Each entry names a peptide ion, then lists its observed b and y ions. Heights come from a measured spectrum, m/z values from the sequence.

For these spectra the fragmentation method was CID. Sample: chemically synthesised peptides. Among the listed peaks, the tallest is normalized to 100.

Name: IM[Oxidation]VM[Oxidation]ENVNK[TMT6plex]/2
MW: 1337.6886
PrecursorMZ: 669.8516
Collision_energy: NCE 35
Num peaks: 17
261.1267 11 b2+
360.1952 12 b3+
376.2757 33 y1+
416.7399 4 y5++
490.3187 100 y2+
507.2306 14 b4+
539.7919 24 y7++
589.3871 35 y3+
613.3096 20 y8++
636.2731 24 b5+
703.4300 28 y4+
750.3161 12 b6+
832.4726 41 y5+
849.3845 29 b7+
963.4274 10 b8+
979.5080 23 y6+
1078.5764 41 y7+

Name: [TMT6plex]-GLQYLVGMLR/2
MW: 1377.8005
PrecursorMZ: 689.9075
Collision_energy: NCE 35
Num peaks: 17
287.1917 28 b1+
288.2030 9 y2+
400.2757 33 b2+
419.2435 3 y3+
476.2650 29 y4+
490.2733 1 y8++
528.3343 89 b3+
575.3334 25 y5+
691.3976 13 b4+
804.4817 100 b5+
851.4808 45 y7+
903.5501 72 b6+
960.5716 77 b7+
979.5394 43 y8+
1091.6121 49 b8+
1092.6234 54 y9+
1204.6962 30 b9+

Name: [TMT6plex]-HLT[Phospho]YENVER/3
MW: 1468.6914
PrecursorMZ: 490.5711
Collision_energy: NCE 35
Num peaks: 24
175.1190 42 y1+
184.1182 2 b1++
202.1186 7 y3++
240.6602 8 b2++
259.1401 3 y4++
304.1616 25 y2+
331.1672 34 b3++
367.2291 66 b1+
403.2299 26 y3+
405.1931 24 y6++
412.6989 10 b4++
477.2202 76 b5++
480.3132 53 b2+
517.2729 100 y4+
534.2416 52 b6++
552.2421 8 y8++
583.7759 22 b7++
646.3155 66 y5+
648.2972 17 b8++
661.3272 3 b3+
809.3788 50 y6+
824.3905 44 b4+
953.4331 2 b5+
990.3928 3 y7+

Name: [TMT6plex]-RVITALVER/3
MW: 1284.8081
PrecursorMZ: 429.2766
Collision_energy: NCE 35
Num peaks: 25
175.1190 40 y1+
193.6393 6 b1++
243.1735 3 b2++
258.6606 1 y4++
299.7155 2 b3++
304.1616 4 y2+
344.7030 3 y6++
350.2394 6 b4++
385.7579 26 b5++
386.2713 9 b1+
401.2451 2 y7++
403.2299 15 y3+
442.3000 39 b6++
485.3397 1 b2+
491.8342 37 b7++
516.3140 18 y4+
556.3555 100 b8++
587.3511 13 y5+
688.3988 8 y6+
699.4715 5 b4+
770.5086 4 b5+
801.4828 2 y7+
883.5927 8 b6+
900.5513 1 y8+
982.6611 2 b7+

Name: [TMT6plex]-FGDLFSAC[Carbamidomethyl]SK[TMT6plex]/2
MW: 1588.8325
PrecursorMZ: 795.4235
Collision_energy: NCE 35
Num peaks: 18
376.2757 6 y1+
377.2386 7 b1+
434.2601 5 b2+
463.3078 8 y2+
549.2870 100 b3+
623.3384 14 y3+
662.3711 16 b4+
694.3755 13 y4+
781.4075 24 y5+
809.4395 14 b5+
896.4716 9 b6+
928.4760 24 y6+
967.5087 7 b7+
1041.5601 90 y7+
1127.5393 6 b8+
1156.5870 4 y8+
1213.6084 17 y9+
1214.5713 5 b9+

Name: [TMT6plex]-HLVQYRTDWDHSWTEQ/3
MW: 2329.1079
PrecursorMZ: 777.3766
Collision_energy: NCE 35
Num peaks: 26
276.1190 2 y2+
367.2291 4 b1+
377.1667 7 y3+
480.3132 4 b2+
513.8060 4 b6++
563.2460 9 y4+
564.3298 4 b7++
579.3816 7 b3+
621.8433 100 b8++
650.2780 7 y5+
707.4402 17 b4+
714.8829 28 b9++
730.8131 11 y11++
787.3369 7 y6+
840.9258 76 b11++
870.5035 7 b5+
876.3741 4 y13++
884.4418 26 b12++
902.3639 4 y7+
977.4815 48 b13++
982.4503 4 y15++
1028.0054 20 b14++
1088.4432 22 y8+
1092.5266 48 b15++
1242.6792 7 b8+
1543.7855 7 b10+

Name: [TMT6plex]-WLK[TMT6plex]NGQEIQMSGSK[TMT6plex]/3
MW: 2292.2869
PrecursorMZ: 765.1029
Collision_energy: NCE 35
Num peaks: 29
376.2757 21 y1+
416.2495 5 b1+
443.7994 10 b3++
463.3078 11 y2+
490.2758 2 y7++
500.8208 8 b4++
520.3292 49 y3+
529.3336 10 b2+
593.3608 16 b6++
607.3613 41 y4+
647.3372 4 y10++
657.8821 100 b7++
714.4242 70 b8++
738.4017 38 y5+
778.4535 72 b9++
843.9737 30 b10++
866.4603 24 y6+
882.9875 13 y12++
886.5915 7 b3+
887.4897 25 b11++
916.0005 12 b12++
939.5296 15 y13++
979.5444 15 y7+
1000.6344 3 b4+
1057.6559 3 b5+
1108.5870 2 y8+
1185.7145 3 b6+
1293.6670 1 y10+
1314.7571 2 b7+